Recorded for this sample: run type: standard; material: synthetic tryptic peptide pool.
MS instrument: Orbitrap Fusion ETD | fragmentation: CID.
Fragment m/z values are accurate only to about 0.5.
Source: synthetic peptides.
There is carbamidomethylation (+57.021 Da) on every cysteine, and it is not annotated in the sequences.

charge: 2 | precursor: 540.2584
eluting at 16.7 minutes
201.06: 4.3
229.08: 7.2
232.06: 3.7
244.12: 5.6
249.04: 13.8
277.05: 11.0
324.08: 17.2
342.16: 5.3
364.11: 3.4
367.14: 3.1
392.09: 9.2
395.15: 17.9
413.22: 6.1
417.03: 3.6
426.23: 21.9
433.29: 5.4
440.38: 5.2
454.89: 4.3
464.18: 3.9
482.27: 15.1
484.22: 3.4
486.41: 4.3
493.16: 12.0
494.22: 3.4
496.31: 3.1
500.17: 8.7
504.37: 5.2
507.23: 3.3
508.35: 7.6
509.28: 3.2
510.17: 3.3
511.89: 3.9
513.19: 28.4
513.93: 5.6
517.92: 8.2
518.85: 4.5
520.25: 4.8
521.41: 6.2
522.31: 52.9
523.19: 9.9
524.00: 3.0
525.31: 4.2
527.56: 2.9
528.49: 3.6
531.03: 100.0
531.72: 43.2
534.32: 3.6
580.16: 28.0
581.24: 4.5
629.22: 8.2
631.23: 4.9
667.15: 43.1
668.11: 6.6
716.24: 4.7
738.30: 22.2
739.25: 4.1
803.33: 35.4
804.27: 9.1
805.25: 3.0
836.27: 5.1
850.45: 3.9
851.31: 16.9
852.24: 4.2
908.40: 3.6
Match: EVLASSTCGR
Reliability: strong
Could also be: none in contention
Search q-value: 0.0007
Neutral mass: 1078.502 Da
Peaks accounted for:
201.06: 4.3 <a_2>
229.08: 7.2 <b_2>
232.06: 3.7 <y_2>
244.12: 5.6 <?>
249.04: 13.8 <?>
277.05: 11.0 <?>
324.08: 17.2 <b_3-H2O>
342.16: 5.3 <b_3>
364.11: 3.4 <?>
367.14: 3.1 <?>
392.09: 9.2 <y_3>
395.15: 17.9 <b_4-H2O>
413.22: 6.1 <b_4>
417.03: 3.6 <?>
426.23: 21.9 <y_8++>
433.29: 5.4 <?>
440.38: 5.2 <?>
454.89: 4.3 <?>
464.18: 3.9 <?>
482.27: 15.1 <b_5-H2O>
484.22: 3.4 <?>
486.41: 4.3 <?>
493.16: 12.0 <y_4>
494.22: 3.4 <y_4 isotope>
496.31: 3.1 <?>
500.17: 8.7 <b_5>
504.37: 5.2 <?>
507.23: 3.3 <?>
508.35: 7.6 <?>
509.28: 3.2 <?>
510.17: 3.3 <?>
511.89: 3.9 <?>
513.19: 28.4 <?>
513.93: 5.6 <?>
517.92: 8.2 <?>
518.85: 4.5 <?>
520.25: 4.8 <?>
521.41: 6.2 <?>
522.31: 52.9 <?>
523.19: 9.9 <?>
524.00: 3.0 <?>
525.31: 4.2 <?>
527.56: 2.9 <?>
528.49: 3.6 <?>
531.03: 100.0 <precursor-H2O++>
531.72: 43.2 <?>
534.32: 3.6 <?>
580.16: 28.0 <y_5>
581.24: 4.5 <y_5 isotope>
629.22: 8.2 <?>
631.23: 4.9 <?>
667.15: 43.1 <y_6>
668.11: 6.6 <y_6 isotope>
716.24: 4.7 <?>
738.30: 22.2 <y_7>
739.25: 4.1 <y_7 isotope>
803.33: 35.4 <?>
804.27: 9.1 <?>
805.25: 3.0 <?>
836.27: 5.1 <?>
850.45: 3.9 <?>
851.31: 16.9 <y_8>
852.24: 4.2 <y_8 isotope>
908.40: 3.6 <?>